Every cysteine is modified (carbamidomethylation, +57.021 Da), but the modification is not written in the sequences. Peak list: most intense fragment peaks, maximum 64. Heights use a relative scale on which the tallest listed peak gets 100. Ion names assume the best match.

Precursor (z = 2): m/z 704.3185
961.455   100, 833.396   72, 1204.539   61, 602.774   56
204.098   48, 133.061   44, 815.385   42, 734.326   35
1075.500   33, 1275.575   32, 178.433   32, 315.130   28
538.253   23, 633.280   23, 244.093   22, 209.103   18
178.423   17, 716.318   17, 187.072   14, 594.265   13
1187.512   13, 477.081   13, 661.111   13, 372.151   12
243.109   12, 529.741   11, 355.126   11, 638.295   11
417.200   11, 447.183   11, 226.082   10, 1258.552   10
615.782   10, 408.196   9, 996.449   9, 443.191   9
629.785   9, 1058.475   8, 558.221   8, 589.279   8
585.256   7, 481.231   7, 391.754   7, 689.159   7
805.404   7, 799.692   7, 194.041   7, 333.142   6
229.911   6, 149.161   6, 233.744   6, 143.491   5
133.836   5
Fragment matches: 133.061 is y1 +N, 204.098 is y2 +A, 333.142 is y3 +E, 447.183 is y4 +N, 209.103 is b2 +AH, 633.280 is b6, 734.326 is b7 +T, 833.396 is b8 +V, 417.200 is b8^2+, 961.455 is b9 +Q, 481.231 is b9^2+, 1075.500 is b10 +N, 538.253 is b10^2+, 1204.539 is b11 +E, 602.774 is b11^2+, 1275.575 is b12 +A, 638.295 is b12^2+, 187.072 is y2-NH3, 315.130 is y3-H2O, 558.221 is y5-NH3, 716.318 is b7-H2O, 815.385 is b8-H2O, 408.196 is b8-H2O^2+, 1058.475 is b10-NH3, 529.741 is b10-NH3^2+, 1187.512 is b11-NH3, 594.265 is b11-NH3^2+, 1258.552 is b12-NH3, 629.785 is b12-NH3^2+, 805.404 is a8, 226.082 is int NE-H2O, 243.109 is int QN, 244.093 is int NE, 372.151 is int QNE, 443.191 is int QNEA
Best match: AHYGGFTVQNEAN
Estimated probability: 99%
Molecular formula: C61H86N18O21; Precursor error: +0.7 ppm; Backbone bonds with an ion: 8 of 12; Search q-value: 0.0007; From protein: Fibrinogen beta chain (FGB, P02675); Precursor neutral mass: 1406.622 Da; Cleavage: one end was not made by the enzyme; Residues whose order the peaks leave open: A1-H2, Y3-F6

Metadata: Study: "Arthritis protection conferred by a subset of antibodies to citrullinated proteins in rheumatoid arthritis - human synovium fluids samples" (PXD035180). The biological material was derived from Homo sapiens. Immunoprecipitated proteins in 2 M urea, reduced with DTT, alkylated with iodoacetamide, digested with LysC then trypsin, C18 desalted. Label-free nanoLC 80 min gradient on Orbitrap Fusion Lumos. Recorded for this sample: material: synovial fluid, immunoprecipitated; clinical group: rheumatoid arthritis. Digestion: trypsin. Mass spectrometer Orbitrap Fusion Lumos, fragmentation HCD.